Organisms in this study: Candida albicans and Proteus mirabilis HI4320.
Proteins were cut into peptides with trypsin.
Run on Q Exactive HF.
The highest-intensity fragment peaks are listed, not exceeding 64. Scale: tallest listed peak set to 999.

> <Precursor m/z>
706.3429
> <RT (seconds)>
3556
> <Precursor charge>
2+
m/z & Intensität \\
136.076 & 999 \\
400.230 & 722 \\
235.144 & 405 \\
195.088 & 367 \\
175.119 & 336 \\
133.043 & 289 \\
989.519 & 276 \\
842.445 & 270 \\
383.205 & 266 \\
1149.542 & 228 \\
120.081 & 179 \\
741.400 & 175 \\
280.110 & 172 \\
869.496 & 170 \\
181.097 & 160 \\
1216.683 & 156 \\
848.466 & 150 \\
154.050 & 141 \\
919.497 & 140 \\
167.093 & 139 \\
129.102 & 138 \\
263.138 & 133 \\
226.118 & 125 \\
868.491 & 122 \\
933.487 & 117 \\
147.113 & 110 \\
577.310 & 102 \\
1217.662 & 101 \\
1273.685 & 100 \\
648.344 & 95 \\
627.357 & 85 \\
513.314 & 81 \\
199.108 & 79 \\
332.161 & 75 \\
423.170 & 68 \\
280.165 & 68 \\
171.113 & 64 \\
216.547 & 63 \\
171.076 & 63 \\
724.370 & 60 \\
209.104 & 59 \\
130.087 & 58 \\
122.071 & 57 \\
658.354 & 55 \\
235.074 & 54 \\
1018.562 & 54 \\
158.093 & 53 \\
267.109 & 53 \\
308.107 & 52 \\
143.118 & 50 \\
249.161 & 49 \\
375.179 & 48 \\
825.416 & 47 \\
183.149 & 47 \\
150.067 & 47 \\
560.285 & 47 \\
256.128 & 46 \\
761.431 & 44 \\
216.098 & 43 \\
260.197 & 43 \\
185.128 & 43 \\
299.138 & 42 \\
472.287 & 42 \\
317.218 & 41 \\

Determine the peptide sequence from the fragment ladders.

Precursor at m/z 706.3429 and 2+, hence neutral mass 1410.671 Da.

y ions, from the C-terminus, starting at water plus a proton (19.018):
y1 175.119: +156.101 = R
y3 400.230: +225.111 = maybe P + Q; order not shown
y4 513.314: +113.084 = L/I
y5 627.357: +114.043 = N
y6 741.400: +114.043 = N
y7 842.445: +101.045 = T
y8 989.519: +147.074 = F
y9 1149.542: +160.023 = C(+57.02)
From the final y ion to the whole peptide (MH+): 262.14 = maybe V + Y; order not shown

Reading the b ions from the N-terminus, with a proton (1.007) as the start:
b2 263.138: +262.131 = maybe V + Y; order not shown
b3 423.170: +160.032 = C(+57.02)

These singly charged ions give only part of the sequence: [gap 262.131]C[Carbamidomethyl]FTNNL[gap 225.111]R. L is written for L/I.

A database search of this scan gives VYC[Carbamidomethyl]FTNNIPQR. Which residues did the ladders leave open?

262.131: VY, 262.132 by calculation
225.111: PQ, 225.111 by calculation
Whole peptide: calculated 1410.671 Da, measured 1410.671.

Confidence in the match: 0.99
Marked peaks: 175.119 [y1]; 400.230 [y3]; 513.314 [y4]; 627.357 [y5]; 741.400 [y6]; 842.445 [y7]; 989.519 [y8]; 1149.542 [y9]; 263.138 [b2]; 423.170 [b3]; 158.093 [y1-NH3]; 383.205 [y3-NH3]; 724.370 [y6-NH3]; 825.416 [y7-NH3]; 235.144 [a2]; 216.098 [internal TN]; 226.118 [internal PQ]; 280.110 [internal C[Carbamidomethyl]F-CO]; 308.107 [internal C[Carbamidomethyl]F]; 120.081 [F immonium]; 133.043 [C(cam) immonium]; 136.076 [Y immonium]